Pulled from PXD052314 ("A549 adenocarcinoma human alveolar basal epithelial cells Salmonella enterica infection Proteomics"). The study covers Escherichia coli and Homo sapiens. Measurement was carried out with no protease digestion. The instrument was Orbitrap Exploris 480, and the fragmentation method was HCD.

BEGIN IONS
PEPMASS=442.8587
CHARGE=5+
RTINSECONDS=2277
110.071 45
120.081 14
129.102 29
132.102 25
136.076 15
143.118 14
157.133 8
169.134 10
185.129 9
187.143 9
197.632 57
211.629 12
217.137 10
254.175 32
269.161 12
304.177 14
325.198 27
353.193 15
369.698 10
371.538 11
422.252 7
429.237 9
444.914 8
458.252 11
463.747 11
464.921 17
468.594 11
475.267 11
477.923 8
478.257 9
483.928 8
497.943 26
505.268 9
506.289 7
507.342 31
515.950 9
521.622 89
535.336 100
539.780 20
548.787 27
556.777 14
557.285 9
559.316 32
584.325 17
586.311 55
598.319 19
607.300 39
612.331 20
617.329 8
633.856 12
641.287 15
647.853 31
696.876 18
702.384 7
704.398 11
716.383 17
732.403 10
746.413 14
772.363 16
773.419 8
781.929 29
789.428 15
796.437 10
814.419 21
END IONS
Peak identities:
ion	m/z
y1 +L	132.102
y2 +H	269.161
y7	796.437
y12²⁺	696.876
y12³⁺	464.921
y13²⁺ +V	746.413
y13³⁺	497.943
y14²⁺ +A	781.929
y14³⁺	521.622
y15³⁺ +I	559.316
b3 +PRA	325.198
b4 +P	422.252
b4²⁺	211.629
b5 +I	535.336
y14-NH3²⁺	773.419
a5	507.342
Imm-H	110.071
Ranked matches:
#1 PRAPIIAVTRNPQTARQAHL (0.90)
Modified residues: none
Molecular formula: C96H164N34O26
Share of listed intensity explained: 40%
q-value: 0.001
Protein: Pyruvate kinase PKM (PKM, P14618)
Species: Homo sapiens
Measured neutral mass: 2209.257 Da
Order taken from the database: P1-A3, T9-Q13, T14-A18